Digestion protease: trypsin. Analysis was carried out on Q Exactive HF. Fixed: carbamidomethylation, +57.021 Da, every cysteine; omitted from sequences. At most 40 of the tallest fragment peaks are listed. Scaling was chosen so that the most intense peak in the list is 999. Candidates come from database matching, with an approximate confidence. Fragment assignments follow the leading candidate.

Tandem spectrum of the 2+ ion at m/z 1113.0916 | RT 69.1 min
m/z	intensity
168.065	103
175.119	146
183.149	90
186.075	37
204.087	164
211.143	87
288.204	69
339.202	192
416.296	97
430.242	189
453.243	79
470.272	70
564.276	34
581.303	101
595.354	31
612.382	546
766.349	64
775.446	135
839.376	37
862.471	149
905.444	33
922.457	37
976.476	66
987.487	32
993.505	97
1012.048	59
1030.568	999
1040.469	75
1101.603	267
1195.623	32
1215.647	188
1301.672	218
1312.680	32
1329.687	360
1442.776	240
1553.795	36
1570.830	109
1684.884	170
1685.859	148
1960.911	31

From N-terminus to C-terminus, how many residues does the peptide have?
It contains 21 residues.

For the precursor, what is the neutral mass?
First m/z − 1.00728, then × 2: 2224.169 Da.

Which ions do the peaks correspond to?
175.119: y(1)+, 183.149: internal PL-CO, 211.143: internal PL, 288.204: y(2)+, 339.202: internal PLQ, 453.243: internal PLQN, 581.303: internal PLQNQ, 595.354: y(6)-NH3+, 612.382: y(6)+, 775.446: y(7)+, 862.471: y(8)+, 993.505: b(9)-NH3+, 1012.048: y(19)++, 1030.568: y(10)+, 1101.603: y(11)+, 1215.647: y(12)+, 1329.687: y(13)+, 1442.776: y(14)+, 1553.795: y(15)-NH3+, 1570.830: y(15)+, 1684.884: y(16)+

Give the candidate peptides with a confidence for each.
* TTPLQNQLNNAPASYPGGLLR | 99%

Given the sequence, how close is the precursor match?
The theoretical m/z is 1113.0873, which gives an error of +3.9 ppm.

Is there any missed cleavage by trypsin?
No site was missed.

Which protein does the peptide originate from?
Protein DD3-3 (DPMN_035789, A0A9D4MAC3), residues 709 to 729.